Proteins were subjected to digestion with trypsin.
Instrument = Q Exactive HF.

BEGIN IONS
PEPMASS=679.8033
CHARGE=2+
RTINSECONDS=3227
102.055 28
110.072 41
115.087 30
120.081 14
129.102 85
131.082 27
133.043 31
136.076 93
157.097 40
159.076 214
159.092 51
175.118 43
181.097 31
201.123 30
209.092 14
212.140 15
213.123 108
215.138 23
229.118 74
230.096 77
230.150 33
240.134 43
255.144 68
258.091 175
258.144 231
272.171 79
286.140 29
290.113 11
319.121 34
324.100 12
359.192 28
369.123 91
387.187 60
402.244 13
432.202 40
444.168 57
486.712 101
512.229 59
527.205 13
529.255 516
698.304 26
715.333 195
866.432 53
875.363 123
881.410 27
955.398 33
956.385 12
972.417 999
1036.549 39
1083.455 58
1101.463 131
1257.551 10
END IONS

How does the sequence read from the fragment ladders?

Precursor m/z 679.8033, charge 2+, neutral mass 1357.592 Da.

y-ion ladder, read starting at the C-terminus, from H2O plus a proton (19.018):
y1 175.118: +156.100 = R
y2 272.171: +97.053 = P
y3 432.202: +160.031 = C(+57.02)
y4 529.255: +97.053 = P
y5 715.333: +186.078 = W
y6 875.363: +160.030 = C(+57.02)
y7 972.417: +97.054 = P
y8 1101.463: +129.046 = E
y(n) 1257.551: +156.088 = a gap, perhaps R, or G + V
What is left from the last y ion to MH+: 101.05 = T

Stepping through the b ions from the N-terminus, beginning from a proton (1.007):
b2 159.076: +158.069 = a gap, perhaps A + S, or G + T
b3 258.144: +99.068 = V
b4 387.187: +129.043 = E

Between the cleavages of b 159.076 and y 1257.551, by the precursor mass: 57.02 = G

This spectrum was matched to TGVEPC[+57.0215]WPC[+57.0215]PR, which has a computed mass of 1357.591 Da.

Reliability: 99%
Fragment assignments:
175.118 → y1
272.171 → y2
432.202 → y3
529.255 → y4
715.333 → y5
875.363 → y6
972.417 → y7
486.712 → y7(2+)
1101.463 → y8
1257.551 → y10
159.076 → b2
258.144 → b3
387.187 → b4
255.144 → y2-17
512.229 → y4-17
698.304 → y5-17
955.398 → y7-17
1083.455 → y8-18
240.134 → b3-18
131.082 → a2
230.150 → a3
359.192 → a4
129.102 → internal GV-28
157.097 → internal GV
201.123 → internal VE-28
229.118 → internal VE
230.096 → internal PC[+57.0215]-28
258.091 → internal PC[+57.0215]
286.140 → internal GVE
444.168 → internal PC[+57.0215]W
102.055 → Imm-E
133.043 → Imm-C(cam)
159.092 → Imm-W